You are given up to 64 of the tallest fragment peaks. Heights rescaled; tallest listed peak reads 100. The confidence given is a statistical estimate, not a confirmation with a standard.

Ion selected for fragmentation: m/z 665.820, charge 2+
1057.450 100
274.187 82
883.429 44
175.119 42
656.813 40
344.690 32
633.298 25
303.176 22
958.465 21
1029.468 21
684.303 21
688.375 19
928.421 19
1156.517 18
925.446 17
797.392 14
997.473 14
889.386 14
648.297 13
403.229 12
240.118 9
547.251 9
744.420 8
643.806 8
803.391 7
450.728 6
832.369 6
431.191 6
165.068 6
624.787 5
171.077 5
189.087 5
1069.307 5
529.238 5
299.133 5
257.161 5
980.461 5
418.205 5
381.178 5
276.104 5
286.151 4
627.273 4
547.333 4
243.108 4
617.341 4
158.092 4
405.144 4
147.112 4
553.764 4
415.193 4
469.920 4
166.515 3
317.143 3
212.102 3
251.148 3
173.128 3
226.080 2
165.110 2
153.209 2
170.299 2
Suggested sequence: STQNPDREEVR
Assignment confidence: 99%
Modifications: none
Chemical formula: C52H87N19O22
Calculated mass: 1329.6273 Da
Backbone bonds with an ion: 8 of 10
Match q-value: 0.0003
Observed mass: 1329.625 Da
Cleavage: one end was not made by the enzyme
Order taken from the database: S1-T2, R7-E8
Fragment assignments:
1057.450 100 = b9
274.187 82 = y2
883.429 44 = y7-NH3
175.119 42 = y1
656.813 40 = p-H2O^2
344.690 32 = y5^2
633.298 25 = ?
303.176 22 = ?
958.465 21 = ?
1029.468 21 = ?
684.303 21 = ?
688.375 19 = y5
928.421 19 = b8
1156.517 18 = b10
925.446 17 = ?
797.392 14 = ?
997.473 14 = y8-NH3
889.386 14 = ?
648.297 13 = ?
403.229 12 = y3
240.118 9 = ?
547.251 9 = ?
744.420 8 = ?
643.806 8 = ?
803.391 7 = y6
450.728 6 = y7^2
832.369 6 = ?
431.191 6 = b4
165.068 6 = ?
624.787 5 = ?
171.077 5 = b2-H2O
189.087 5 = b2
1069.307 5 = ?
529.238 5 = b9^2
299.133 5 = b3-H2O
257.161 5 = y2-NH3
980.461 5 = ?
418.205 5 = ?
381.178 5 = ?
276.104 5 = ?
286.151 4 = internal RE
627.273 4 = internal PDREE
547.333 4 = ?
243.108 4 = internal QN
617.341 4 = ?
158.092 4 = y1-NH3
405.144 4 = ?
147.112 4 = ?
553.764 4 = ?
415.193 4 = internal REE
469.920 4 = ?
166.515 3 = ?
317.143 3 = b3
212.102 3 = internal NP
251.148 3 = ?
173.128 3 = ?
226.080 2 = ?
165.110 2 = ?
153.209 2 = ?
170.299 2 = ?

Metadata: The specimen is from Arabidopsis thaliana. The digesting enzyme was trypsin.